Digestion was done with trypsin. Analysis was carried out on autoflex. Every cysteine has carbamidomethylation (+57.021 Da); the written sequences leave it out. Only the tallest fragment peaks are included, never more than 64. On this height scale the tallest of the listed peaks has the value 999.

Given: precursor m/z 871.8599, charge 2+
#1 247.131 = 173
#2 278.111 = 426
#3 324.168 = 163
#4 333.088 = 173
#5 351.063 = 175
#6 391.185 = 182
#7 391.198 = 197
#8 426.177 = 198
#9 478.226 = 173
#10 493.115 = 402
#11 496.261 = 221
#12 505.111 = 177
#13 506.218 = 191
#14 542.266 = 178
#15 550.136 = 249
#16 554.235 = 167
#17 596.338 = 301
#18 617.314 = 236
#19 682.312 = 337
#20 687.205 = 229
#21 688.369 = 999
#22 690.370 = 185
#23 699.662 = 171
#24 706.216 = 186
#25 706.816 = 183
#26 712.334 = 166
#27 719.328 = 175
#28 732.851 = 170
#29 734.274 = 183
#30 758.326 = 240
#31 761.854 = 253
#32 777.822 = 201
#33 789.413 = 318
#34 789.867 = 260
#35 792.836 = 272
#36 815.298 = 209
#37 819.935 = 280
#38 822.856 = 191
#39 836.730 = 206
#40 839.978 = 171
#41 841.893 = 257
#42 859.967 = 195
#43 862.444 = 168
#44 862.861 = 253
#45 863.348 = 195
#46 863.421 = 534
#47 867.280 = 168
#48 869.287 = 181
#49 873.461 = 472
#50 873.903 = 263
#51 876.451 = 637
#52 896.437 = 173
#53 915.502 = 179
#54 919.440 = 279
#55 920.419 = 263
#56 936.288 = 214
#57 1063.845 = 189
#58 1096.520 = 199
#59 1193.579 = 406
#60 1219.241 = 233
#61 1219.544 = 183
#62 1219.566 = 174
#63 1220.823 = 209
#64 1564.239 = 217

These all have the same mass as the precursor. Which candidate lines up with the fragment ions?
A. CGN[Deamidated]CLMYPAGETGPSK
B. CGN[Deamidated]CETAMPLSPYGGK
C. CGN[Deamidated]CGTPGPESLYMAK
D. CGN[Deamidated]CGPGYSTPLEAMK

D
Match counts for b and y ions: 2 for A, 2 for B, 4 for C and 10 for D.

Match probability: 98%
Marked peaks:
478.226: y4
688.369: y6
789.413: y7
876.451: y8
1096.520: y10
1193.579: y11
333.088: b3
493.115: b4
550.136: b5
867.280: b8
936.288: b9-18
862.861: prec-18(2+)
863.348: prec-17(2+)
542.266: internal PLEAM